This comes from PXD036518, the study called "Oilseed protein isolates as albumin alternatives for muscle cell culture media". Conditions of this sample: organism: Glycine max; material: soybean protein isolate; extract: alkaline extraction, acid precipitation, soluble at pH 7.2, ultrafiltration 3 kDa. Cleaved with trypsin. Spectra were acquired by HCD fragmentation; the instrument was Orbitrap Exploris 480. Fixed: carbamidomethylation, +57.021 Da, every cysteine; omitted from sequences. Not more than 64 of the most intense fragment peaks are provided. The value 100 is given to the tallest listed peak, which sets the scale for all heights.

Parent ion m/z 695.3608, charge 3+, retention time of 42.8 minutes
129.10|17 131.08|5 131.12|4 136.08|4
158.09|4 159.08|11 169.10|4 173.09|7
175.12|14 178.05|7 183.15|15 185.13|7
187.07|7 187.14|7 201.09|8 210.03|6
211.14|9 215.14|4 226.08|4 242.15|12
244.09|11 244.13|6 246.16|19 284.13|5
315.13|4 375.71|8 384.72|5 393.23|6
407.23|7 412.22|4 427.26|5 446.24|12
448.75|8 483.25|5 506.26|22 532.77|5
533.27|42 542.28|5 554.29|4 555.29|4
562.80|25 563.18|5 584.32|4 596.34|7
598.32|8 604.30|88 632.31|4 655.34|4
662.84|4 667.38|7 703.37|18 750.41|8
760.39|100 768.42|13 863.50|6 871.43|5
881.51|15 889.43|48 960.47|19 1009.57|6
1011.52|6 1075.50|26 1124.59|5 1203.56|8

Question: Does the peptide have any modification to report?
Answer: None to report.

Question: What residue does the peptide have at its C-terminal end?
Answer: That is arginine (R).

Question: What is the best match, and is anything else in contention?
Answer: LPADKAATLQDAEGVASAEAR, 99%

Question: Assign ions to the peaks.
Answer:
ion	m/z
int. AS-CO	131.08
y1-NH3	158.09
int. AS	159.08
int. PA	169.10
int. AT	173.09
y1	175.12
a2	183.15
int. AD	187.07
int. TL-CO	187.14
int. AE	201.09
b2	211.14
int. TL	215.14
int. LQ	242.15
int. QD	244.09
int. DK	244.13
y2	246.16
int. PAD	284.13
int. QDA	315.13
b8-H2O 2+	375.71
b8 2+	384.72
int. PADK	412.22
y4	446.24
int. PADKA	483.25
y5	533.27
b11-NH3 2+	554.29
b11 2+	562.80
b6	596.34
b12 2+	598.32
y6	604.30
b13 2+	662.84
b7	667.38
y7	703.37
b8-H2O	750.41
y8	760.39
b8	768.42
b9-H2O	863.50
y9-H2O	871.43
b9	881.51
y9	889.43
y10	960.47
b10	1009.57
y11	1075.50
b11	1124.59
y12	1203.56